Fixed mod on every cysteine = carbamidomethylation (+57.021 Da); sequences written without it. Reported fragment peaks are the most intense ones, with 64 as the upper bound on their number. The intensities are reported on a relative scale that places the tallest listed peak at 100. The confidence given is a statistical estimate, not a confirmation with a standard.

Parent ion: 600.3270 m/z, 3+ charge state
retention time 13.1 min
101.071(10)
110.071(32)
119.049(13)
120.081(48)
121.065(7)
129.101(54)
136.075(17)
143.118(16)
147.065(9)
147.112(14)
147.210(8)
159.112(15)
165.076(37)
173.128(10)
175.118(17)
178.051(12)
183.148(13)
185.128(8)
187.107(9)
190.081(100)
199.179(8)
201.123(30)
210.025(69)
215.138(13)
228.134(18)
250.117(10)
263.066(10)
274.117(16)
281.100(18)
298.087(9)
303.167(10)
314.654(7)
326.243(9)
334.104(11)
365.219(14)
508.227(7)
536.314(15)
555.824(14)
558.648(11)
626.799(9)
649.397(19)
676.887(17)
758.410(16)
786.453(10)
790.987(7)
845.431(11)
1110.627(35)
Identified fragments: y1 at 175.118, y4 at 536.314, y5 at 649.397, y6 at 786.453, y9 at 1110.627, y9^2 at 555.824, y11^2 at 676.887, b2 at 263.066, b3 at 334.104, imm. H at 110.071, imm. F at 120.081
Assignment: M(ox)DAINKPNIHLFITR
Assignment confidence: secure, 99%
Molecular formula: C80H131N23O22S; Mass error: +1.8 ppm; Backbone bonds with an ion: 8 of 14; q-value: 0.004; Neutral mass: 1797.959 Da; Residues whose order the peaks leave open: M1-D2, N5-K6, P7-I9, F12-T14

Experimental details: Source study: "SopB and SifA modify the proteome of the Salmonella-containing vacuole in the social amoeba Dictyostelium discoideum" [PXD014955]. The study covers Dictyostelium discoideum and Salmonella enterica subsp. enterica serovar Typhimurium str. 14028S. The study asks how the Salmonella Typhimurium effectors SopB and SifA remodel the Salmonella-containing vacuole in the amoeba Dictyostelium discoideum. Fractions enriched in the vacuoles were isolated from amoebae infected with wild-type, sopB or sifA bacteria and analysed by gel-fractionated shotgun proteomics. The sample: fraction: gel slice 2. Proteolysis was carried out with trypsin. Precursors were fragmented using HCD; instrument: Q Exactive.